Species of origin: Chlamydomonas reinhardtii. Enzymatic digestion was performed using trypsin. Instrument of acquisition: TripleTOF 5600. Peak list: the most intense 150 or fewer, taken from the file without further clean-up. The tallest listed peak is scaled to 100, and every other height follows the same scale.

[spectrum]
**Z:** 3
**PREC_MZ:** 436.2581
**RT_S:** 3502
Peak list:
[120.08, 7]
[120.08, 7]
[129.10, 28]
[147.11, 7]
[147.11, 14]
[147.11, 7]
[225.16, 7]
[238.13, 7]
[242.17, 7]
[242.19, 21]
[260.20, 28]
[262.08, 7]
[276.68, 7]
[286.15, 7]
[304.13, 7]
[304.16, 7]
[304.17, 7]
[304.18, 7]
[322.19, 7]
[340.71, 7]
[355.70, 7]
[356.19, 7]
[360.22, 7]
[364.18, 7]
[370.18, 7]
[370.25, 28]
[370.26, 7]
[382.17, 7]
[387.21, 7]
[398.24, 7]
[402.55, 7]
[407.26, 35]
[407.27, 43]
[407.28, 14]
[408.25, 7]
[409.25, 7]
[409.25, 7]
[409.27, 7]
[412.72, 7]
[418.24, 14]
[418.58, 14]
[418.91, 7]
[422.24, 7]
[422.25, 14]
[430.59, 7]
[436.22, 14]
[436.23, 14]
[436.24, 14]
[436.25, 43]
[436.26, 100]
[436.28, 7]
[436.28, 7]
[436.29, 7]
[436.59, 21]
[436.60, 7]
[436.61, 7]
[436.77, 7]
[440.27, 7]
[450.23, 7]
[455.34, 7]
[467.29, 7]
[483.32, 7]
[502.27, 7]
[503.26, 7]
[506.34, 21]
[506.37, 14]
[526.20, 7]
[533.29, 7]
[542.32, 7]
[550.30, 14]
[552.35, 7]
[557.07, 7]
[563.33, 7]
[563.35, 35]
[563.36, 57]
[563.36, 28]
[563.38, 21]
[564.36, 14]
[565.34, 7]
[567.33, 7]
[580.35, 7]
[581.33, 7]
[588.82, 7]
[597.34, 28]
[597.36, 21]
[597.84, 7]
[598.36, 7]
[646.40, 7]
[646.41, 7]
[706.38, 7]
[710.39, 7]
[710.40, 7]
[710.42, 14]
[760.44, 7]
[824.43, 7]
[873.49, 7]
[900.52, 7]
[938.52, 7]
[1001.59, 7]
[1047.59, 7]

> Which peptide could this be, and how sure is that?
LKQLNM(+15.99)GVFLK, 0.99

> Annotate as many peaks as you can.
imm(F) at 120.08, y1 at 147.11, b2-NH3 at 225.16, b4^2 at 242.17, b2 at 242.19, y2 at 260.20, y6^2 at 355.70, internal QLN at 356.19, b3 at 370.25, y3 at 407.27, y7^2 at 412.72, prec-NH3^3 at 430.59, prec^3 at 436.26, b4 at 483.32, y4 at 506.34, y9^2 at 533.29, y5 at 563.36, y5 13C at 564.36, y10-CH4SO^2 at 565.34, b5-NH3 at 580.35, y10-NH3^2 at 588.82, y10^2 at 597.34, y10^2 13C at 597.84, y6-CH4SO at 646.40, y6 at 710.39, y7-CH4SO at 760.44, y7 at 824.43

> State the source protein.
60S ribosomal protein L7 (CHLRE_12g537800v5, A0A2K3D598), residues 105 to 115.

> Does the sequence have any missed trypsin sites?
1 missed: after K2.

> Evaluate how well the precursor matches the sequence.
A theoretical m/z of 436.2566 puts the error at +3.5 ppm.

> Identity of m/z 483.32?
The peak at m/z 483.32 is b4: the first 4 residues (LKQL), charge 1+.